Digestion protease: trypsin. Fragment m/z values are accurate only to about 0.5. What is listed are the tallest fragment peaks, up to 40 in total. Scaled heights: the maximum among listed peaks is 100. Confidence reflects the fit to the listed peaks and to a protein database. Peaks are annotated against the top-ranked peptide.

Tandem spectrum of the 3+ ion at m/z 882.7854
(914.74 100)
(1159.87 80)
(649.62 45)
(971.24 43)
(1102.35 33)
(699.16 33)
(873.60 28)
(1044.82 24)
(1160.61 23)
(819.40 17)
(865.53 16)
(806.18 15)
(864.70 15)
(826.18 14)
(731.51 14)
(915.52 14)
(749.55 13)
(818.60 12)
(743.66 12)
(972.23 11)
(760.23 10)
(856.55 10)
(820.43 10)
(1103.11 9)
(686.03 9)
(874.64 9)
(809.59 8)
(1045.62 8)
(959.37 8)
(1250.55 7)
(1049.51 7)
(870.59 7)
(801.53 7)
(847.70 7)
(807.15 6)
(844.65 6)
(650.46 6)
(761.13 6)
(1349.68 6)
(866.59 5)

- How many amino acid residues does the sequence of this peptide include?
  The peptide is 25 residues long.

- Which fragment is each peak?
  y7 (731.51), y9 +DL (959.37), y12 2+ +PIK (649.62), y13 2+ +V (699.16), y14 2+ +T (749.55), y15 2+ +I (806.18), y17 2+ +GC(+57.02) (914.74), y18 2+ +L (971.24), y19 2+ +F (1044.82), y20 2+ +D (1102.35), y21 2+ +D (1159.87), b8 (819.40), b12 (1250.55), b13 +V (1349.68), b8 isotope (820.43)

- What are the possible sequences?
  GGDVDDFLGC(+57.02)ITVPIKDLPSTGIEK (99%)

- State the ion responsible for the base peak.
  Peak at m/z 914.74, assigned y17 2+: the last 17 residues (GCITVPIKDLPSTGIEK), charge 2+.

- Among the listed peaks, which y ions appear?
  y7, y9, y12, y13, y14, y15, y17, y18, y19, y20 and y21.

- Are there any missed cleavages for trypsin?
  After K16; 1 in total.